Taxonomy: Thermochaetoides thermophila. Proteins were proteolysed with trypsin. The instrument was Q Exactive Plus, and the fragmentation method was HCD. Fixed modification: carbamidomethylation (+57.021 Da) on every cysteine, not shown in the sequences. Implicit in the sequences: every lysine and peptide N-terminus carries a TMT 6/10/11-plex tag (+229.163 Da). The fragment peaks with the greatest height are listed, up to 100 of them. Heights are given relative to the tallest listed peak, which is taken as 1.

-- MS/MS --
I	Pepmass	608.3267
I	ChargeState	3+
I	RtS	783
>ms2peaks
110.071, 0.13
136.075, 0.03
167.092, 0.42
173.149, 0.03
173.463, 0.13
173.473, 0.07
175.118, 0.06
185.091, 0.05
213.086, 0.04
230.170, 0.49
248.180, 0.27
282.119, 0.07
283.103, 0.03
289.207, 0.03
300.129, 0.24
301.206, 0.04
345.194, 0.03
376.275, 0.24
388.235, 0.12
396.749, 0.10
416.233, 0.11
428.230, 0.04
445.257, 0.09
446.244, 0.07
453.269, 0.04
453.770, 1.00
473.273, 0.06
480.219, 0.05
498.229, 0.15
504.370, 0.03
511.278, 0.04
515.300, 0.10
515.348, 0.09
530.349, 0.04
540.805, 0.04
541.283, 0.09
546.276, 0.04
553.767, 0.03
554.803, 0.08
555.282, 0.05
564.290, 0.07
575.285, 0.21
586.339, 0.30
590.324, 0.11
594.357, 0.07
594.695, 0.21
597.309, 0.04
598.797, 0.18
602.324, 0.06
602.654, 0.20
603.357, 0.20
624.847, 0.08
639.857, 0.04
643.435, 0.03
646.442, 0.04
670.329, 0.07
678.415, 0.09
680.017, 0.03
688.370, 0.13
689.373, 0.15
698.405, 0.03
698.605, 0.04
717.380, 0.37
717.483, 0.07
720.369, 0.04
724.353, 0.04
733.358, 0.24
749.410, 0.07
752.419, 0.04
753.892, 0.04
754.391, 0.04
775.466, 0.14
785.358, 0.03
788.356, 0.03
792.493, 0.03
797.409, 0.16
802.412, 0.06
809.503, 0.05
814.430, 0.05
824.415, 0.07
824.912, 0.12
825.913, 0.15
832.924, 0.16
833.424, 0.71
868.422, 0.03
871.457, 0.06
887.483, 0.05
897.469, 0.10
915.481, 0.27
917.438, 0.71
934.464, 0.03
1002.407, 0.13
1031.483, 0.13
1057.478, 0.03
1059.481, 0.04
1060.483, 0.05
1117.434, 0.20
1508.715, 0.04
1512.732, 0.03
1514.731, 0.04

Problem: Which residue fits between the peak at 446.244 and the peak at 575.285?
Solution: The match is glutamate (E): gap 129.041, residue mass 129.043.

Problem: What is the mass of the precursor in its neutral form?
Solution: Result 1821.958 Da; calc: (m/z − 1.00728) × 3.

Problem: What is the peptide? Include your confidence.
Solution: SEELNDNPYRK [99%]

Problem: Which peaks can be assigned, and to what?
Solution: 376.275 [y1]; 792.493 [y4]; 396.749 [y4^2]; 453.770 [y5^2]; 511.278 [y6^2]; 624.847 [y8^2]; 689.373 [y9^2]; 753.892 [y10^2]; 446.244 [b2]; 575.285 [b3]; 688.370 [b4]; 802.412 [b5]; 917.438 [b6]; 1031.483 [b7]; 724.353 [b10^2]; 515.348 [y2-NH3]; 678.415 [y3-NH3]; 775.466 [y4-NH3]; 388.235 [y4-NH3^2]; 445.257 [y5-NH3^2]; 428.230 [b2-H2O]; 289.207 [a1]; 602.324 [parent-H2O^3]; 602.654 [parent-NH3^3]; 136.075 [imm Y]; 230.170 [cleaved tag]; 754.391 [y10^2 M+1]